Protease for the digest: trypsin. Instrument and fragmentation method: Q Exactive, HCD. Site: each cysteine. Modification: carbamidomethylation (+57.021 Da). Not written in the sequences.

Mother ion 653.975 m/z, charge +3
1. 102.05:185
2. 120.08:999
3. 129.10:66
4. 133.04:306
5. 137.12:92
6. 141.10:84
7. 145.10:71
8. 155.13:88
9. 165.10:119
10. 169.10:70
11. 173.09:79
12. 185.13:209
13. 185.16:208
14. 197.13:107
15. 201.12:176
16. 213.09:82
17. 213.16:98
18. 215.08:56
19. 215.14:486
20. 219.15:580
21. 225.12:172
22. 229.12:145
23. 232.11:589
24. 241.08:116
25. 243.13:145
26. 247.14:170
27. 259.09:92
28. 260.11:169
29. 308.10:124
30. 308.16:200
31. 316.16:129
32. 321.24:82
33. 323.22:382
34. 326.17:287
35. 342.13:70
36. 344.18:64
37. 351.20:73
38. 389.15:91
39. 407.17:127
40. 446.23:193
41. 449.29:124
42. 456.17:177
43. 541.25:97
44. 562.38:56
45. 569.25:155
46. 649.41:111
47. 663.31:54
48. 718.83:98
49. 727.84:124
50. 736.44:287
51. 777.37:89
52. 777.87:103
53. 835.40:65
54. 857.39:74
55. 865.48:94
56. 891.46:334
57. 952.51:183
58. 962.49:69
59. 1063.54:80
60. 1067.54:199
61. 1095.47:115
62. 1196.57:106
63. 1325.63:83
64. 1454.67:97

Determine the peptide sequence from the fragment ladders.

The precursor at m/z 653.975, charge 3+, has a neutral mass of 1958.903 Da.

y-ion series, C-terminus onward, starting at 19.018 (water plus a proton):
y1 185.13: +166.11 = R(+10.01)
y2 321.24: +136.11 = K(+8.01)
y3 449.29: +128.05 = Q
y4 562.38: +113.09 = L/I
y5 649.41: +87.03 = S
y6 736.44: +87.03 = S
y7 865.48: +129.04 = E
y8 952.51: +87.03 = S
y9 1067.54: +115.03 = D
y10 1196.57: +129.03 = E
y11 1325.63: +129.06 = E
y12 1454.67: +129.04 = E
Step from the last y ion to MH+: 505.24 = residues left unassigned

b series (read from the N-terminus; start 1.007, a proton):
b2 247.14: +246.13 = possibly F + V (order not shown)
b3 407.17: +160.03 = C(+57.02)

b 407.17 plus y 1454.67 differs from the neutral mass plus two protons by 99.08 = V

That gives [246.13]CVEEEDSESSLQK[+8.0142]R[+10.0083]; these steps do not settle the rest. Each L may be isoleucine.

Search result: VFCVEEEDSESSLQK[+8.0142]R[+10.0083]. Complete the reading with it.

VF accounts for the 246.13 gap (calc. 246.137).
Whole peptide: calculated 1958.901 Da, measured 1958.903.

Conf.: almost certain
Peak labels: 185.13 -> y1, 321.24 -> y2, 449.29 -> y3, 562.38 -> y4, 649.41 -> y5, 736.44 -> y6, 865.48 -> y7, 952.51 -> y8, 1067.54 -> y9, 1196.57 -> y10, 1325.63 -> y11, 663.31 -> y11 2+, 1454.67 -> y12, 727.84 -> y12 2+, 777.37 -> y13 2+, 857.39 -> y14 2+, 247.14 -> b2, 407.17 -> b3, 718.83 -> y12-H2O 2+, 219.15 -> a2, 389.15 -> int CVE, 102.05 -> imm. E, 120.08 -> imm. F, 133.04 -> imm. C(cam), 777.87 -> y13 2+ isotope